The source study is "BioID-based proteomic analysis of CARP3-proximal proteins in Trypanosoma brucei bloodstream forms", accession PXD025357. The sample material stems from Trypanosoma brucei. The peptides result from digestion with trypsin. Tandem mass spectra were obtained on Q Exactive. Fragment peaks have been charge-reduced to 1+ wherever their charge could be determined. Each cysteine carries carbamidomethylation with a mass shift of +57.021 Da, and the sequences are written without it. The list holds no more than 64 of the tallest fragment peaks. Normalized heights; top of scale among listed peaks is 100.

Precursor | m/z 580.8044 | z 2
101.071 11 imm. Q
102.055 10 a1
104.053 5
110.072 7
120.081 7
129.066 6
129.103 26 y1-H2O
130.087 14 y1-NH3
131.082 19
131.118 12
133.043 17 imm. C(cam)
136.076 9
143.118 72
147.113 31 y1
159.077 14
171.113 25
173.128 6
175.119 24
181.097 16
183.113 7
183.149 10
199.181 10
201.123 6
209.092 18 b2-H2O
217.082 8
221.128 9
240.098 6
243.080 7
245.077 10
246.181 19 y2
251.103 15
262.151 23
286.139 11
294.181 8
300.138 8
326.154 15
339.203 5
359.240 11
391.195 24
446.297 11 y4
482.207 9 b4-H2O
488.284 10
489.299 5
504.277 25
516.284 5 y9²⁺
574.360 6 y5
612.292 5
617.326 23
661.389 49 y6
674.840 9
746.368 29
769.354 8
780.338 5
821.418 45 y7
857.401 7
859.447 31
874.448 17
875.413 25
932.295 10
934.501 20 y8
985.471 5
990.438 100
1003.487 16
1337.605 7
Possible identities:
1) EPLCSQTVVK, probability 99%
Mass error: +3.0 ppm
Intensity explained: 28%
Bond coverage: 8 of 9
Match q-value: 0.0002
Species: Trypanosoma brucei
Measured neutral mass: 1159.594 Da
Residues the ladder does not order: T7-V8